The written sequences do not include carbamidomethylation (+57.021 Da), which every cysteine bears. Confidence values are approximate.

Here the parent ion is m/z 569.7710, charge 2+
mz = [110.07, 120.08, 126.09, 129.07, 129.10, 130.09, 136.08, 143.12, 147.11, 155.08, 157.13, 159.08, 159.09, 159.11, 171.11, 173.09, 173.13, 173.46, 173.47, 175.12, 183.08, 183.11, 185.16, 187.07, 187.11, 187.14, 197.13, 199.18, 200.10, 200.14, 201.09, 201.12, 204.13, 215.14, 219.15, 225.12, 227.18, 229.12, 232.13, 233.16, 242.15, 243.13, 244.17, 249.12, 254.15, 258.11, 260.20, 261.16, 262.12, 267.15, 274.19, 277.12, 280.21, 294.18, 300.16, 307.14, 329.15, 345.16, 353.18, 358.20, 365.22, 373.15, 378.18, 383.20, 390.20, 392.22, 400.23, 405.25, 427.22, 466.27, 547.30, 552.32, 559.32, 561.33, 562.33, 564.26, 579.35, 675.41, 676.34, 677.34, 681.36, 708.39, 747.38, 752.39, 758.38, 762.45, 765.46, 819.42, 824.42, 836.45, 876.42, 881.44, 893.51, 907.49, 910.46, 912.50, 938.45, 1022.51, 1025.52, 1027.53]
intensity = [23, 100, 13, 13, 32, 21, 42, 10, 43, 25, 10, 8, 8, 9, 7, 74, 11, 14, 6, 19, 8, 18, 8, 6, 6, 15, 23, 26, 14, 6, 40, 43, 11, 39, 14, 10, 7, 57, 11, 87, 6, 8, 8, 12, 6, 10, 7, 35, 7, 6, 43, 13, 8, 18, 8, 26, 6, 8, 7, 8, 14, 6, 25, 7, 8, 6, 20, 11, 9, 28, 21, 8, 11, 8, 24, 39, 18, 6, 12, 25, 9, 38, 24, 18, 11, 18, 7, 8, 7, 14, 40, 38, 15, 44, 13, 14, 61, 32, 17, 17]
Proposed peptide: AEGGFIWACK [confident]
Formula: C52H75N13O14S | Mass error: -0.2 ppm | Share of listed intensity explained: 29% | Cleavages seen: 8 of 9 | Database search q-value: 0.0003 | Order not fixed by the main ion series: A1-E2
Peaks accounted for:
- 147.11: y1
- 307.14: y2
- 378.18: y3
- 564.26: y4
- 677.34: y5
- 824.42: y6
- 881.44: y7
- 938.45: y8
- 201.09: b2
- 258.11: b3
- 129.10: y1-H2O
- 130.09: y1-NH3
- 183.08: b2-H2O
- 173.09: a2
- 262.12: internal-GGF
- 120.08: immonium F
- 159.09: immonium W
Looks chimeric with: IDAQEITAFK [z=2] - b2 229.12, y2 294.18, b3 300.16, y3 365.22, y4 466.27, y5 579.35, y6 708.39, y7 836.45, y8 907.49, y9 1022.51

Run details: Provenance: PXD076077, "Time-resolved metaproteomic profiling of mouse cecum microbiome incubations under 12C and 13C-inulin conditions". Cecal microbial cells incubated anaerobically at 37 °C in 10-fold diluted Gifu medium with 4 g/l inulin or U-13C-inulin; proteins trypsin-digested; label-free DDA LC-MS/MS on Orbitrap Fusion. The peptides result from digestion with trypsin. Mass spectrometer Orbitrap Fusion, fragmentation HCD.